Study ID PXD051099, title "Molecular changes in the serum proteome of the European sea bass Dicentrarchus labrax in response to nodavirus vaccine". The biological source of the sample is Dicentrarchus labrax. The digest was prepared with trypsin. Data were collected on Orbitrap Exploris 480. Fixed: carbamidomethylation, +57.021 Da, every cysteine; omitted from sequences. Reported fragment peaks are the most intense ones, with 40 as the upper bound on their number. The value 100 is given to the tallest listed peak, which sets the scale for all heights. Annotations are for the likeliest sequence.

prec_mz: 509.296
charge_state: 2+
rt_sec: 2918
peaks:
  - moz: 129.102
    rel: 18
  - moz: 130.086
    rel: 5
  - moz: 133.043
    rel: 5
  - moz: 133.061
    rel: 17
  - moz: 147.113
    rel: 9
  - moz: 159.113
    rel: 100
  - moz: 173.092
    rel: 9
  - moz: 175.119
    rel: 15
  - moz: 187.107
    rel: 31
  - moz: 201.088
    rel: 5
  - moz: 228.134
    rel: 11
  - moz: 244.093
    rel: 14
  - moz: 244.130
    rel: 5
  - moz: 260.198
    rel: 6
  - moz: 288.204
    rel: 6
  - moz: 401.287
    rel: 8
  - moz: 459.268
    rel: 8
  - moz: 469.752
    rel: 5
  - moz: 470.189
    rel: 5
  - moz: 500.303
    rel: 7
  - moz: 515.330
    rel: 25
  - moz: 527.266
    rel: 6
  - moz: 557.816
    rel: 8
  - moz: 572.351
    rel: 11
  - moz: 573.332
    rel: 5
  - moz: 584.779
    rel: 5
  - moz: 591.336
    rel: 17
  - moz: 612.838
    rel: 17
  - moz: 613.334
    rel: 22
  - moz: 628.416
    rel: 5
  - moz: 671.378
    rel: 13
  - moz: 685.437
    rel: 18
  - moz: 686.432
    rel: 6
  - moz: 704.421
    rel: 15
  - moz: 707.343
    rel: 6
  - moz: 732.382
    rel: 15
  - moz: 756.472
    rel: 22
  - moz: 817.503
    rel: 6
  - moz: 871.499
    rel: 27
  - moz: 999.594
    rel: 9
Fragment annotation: 147.113 is y1, 260.198 is y2, 591.336 is y5, 704.421 is y6, 817.503 is y7, 201.088 is b2, 129.102 is y1-H2O, 130.086 is y1-NH3, 173.092 is a2
Potential peptides:
1) EALLETTLK (99%)
Mods: none
Calculated mass: 1016.5754 Da
Backbone bonds with an ion: 5 of 8
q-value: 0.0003
Source protein: Vitellogenin domain-containing protein (pum2, A0A8C4GTF6)
Observed mass: 1016.577 Da
Order not fixed by the main ion series: E1-A2, E5-T7
Likely also present: SVVQDKDAGLNLLR (3+), giving 175.119 is y1, 187.107 is b2, 288.204 is y2, 401.287 is y3, 515.330 is y4, 628.416 is y5, 685.437 is y6, 756.472 is y7, 871.499 is y8, 999.594 is y9